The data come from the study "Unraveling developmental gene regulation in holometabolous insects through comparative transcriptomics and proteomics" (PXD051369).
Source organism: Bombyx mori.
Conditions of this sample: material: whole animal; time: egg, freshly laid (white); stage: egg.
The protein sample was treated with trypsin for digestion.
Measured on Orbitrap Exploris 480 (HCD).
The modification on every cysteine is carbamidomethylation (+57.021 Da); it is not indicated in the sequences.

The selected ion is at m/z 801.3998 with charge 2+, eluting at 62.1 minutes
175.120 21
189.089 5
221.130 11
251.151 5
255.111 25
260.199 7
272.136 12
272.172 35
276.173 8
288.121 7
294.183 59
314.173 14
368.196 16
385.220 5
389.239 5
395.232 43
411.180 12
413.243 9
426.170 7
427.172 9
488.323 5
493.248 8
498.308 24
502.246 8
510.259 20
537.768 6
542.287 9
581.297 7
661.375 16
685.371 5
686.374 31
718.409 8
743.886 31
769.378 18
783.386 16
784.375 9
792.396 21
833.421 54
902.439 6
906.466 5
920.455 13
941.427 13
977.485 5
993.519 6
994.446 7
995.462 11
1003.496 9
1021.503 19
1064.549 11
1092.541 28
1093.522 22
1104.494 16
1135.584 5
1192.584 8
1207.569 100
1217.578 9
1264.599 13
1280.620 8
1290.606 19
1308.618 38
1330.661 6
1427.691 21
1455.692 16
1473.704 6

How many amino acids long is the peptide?
Number of residues: 14.

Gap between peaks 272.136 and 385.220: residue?
They sit 113.084 apart, and that matches leucine or isoleucine (L/I) (residue mass 113.084).

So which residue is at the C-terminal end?
Lysine [K].

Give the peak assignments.
294.18: y2 +FK, 395.23: y3 +T, 510.26: y4 +D, 581.30: y5 +A, 769.38: y7 +ST, 941.43: y9 +GD, 1104.49: y10 +Y, 1217.58: y11 +I, 1330.66: y12 +I, 743.89: y13++ +R, 272.14: b2 +DR, 385.22: b3 +I, 498.31: b4 +I, 661.38: b5 +Y, 833.42: b7 +GD, 920.46: b8 +S, 1021.50: b9 +T, 1092.54: b10 +A, 1207.57: b11 +D, 1308.62: b12 +T, 1455.69: b13 +F, 276.17: y2-H2O, 255.11: b2-NH3, 368.20: b3-NH3, 902.44: b8-H2O, 1003.50: b9-H2O, 502.25: b9-H2O++, 537.77: b10-H2O++, 1290.61: b12-H2O, 1064.55: a10, 1280.62: a12, 1427.69: a13, 792.40: parent-H2O++, 189.09: internal-ST, 288.12: internal-TAD

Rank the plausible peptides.
  DRIIYGDSTADTFK 0.99